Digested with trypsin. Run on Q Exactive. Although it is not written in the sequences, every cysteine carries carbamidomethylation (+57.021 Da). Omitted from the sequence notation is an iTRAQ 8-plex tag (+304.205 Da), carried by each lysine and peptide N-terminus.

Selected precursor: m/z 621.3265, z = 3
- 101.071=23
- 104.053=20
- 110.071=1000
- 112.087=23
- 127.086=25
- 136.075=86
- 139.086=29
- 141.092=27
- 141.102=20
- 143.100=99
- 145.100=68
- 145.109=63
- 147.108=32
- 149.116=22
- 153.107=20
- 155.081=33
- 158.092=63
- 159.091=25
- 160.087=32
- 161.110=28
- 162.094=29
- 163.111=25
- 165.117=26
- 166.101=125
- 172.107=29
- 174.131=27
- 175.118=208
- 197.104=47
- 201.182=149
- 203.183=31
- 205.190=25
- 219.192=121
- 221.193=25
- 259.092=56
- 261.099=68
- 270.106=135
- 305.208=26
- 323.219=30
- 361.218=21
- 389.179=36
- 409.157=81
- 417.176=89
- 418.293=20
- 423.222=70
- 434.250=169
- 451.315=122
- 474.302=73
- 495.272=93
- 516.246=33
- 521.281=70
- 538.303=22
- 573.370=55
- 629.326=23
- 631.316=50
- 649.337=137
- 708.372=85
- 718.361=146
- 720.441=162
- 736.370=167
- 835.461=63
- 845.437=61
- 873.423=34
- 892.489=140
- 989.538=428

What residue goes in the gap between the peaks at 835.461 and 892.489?
The interval measures 57.028 and matches glycine (G), residue mass 57.021.

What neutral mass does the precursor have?
The expression (m/z − 1.00728) × 3 evaluates to 1860.958 Da.

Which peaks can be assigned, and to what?
imm(H) (110.071), y9 (989.538), y1 (175.118), b1 (434.250), b4 (736.370), y6 (720.441), b4-18 (718.361), y8 (892.489), b3 (649.337), int. PGD (270.106), y9^2 (495.272), int. PGDF (417.176), y4 (474.302), b2 (521.281), y7 (835.461), y1-17 (158.092), a5 (845.437), y5 (573.370), b5 (873.423), int. PG (155.081), int. PGDFV (516.246), y3-18^2 (172.107), int. PG-28 (127.086), imm(R-17) (112.087), int. PGDFVL (629.326), imm(Q) (101.071), y3 (361.218)

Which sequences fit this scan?
ESQSHPGDFVLSVR (99%)

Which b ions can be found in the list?
b1, b2, b3, b4 and b5.

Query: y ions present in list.
y1, y3, y4, y5, y6, y7, y8 and y9.

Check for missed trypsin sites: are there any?
It has none.

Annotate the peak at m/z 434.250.
The peak at m/z 434.250 comes from b1, that is, the first residue (E), charge 1+.